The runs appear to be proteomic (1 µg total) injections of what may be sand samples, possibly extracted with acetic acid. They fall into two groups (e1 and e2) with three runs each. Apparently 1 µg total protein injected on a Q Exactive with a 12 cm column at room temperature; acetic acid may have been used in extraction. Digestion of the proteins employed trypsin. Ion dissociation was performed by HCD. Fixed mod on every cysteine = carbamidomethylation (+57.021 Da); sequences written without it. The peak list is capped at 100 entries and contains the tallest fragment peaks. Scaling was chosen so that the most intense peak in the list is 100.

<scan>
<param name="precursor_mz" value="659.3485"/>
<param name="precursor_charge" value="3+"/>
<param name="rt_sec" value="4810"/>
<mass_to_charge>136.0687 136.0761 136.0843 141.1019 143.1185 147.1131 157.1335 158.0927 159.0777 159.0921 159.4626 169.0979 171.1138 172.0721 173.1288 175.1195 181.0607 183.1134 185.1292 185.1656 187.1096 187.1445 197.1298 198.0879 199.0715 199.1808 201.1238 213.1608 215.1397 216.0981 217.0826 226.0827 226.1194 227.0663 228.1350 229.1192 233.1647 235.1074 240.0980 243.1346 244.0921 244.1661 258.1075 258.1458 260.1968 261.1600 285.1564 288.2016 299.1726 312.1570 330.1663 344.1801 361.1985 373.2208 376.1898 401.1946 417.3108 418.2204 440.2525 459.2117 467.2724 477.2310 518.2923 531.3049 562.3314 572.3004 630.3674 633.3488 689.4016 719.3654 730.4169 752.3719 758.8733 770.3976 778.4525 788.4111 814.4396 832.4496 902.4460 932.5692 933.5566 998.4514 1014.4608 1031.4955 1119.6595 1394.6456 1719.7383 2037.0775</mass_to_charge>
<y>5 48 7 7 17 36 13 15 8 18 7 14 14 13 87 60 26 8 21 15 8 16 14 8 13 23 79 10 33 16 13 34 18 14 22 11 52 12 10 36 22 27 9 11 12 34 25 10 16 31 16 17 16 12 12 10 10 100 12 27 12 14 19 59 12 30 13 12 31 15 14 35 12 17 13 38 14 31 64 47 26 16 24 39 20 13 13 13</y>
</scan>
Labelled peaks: 175.1195 = y_1 +R; 361.1985 = y_2 +W; 418.2204 = y_3 +G; 531.3049 = y_4 +I; 788.4111 = y_6 +EQ; 902.4460 = y_7 +N; 1031.4955 = y_8 +E; 261.1600 = b_2 +FL; 376.1898 = b_3 +D; 477.2310 = b_4 +T; 719.3654 = b_6 +IE; 832.4496 = b_7 +L; 158.0927 = y_1-NH3; 401.1946 = y_3-NH3; 770.3976 = y_6-H2O; 1014.4608 = y_8-NH3; 572.3004 = b_5-H2O; 814.4396 = b_7-H2O; 233.1647 = a_2; 299.1726 = QIG internal; 312.1570 = LDT-H2O internal; 330.1663 = LDT internal; 344.1801 = TIE internal; 459.2117 = DTIE internal; 159.0921 = imm W
Rank 1: FLDTIELLENEQIGWR
Confidence: probable, 90%
PTMs: none | Molecular formula: C90H138N22O28 | Calculated monoisotopic mass: 1975.0051 Da | Precursor mass error: +9.4 ppm | Explained intensity: 39% | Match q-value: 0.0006 | Residues whose order the peaks leave open: F1-L2, I5-E6, E11-Q12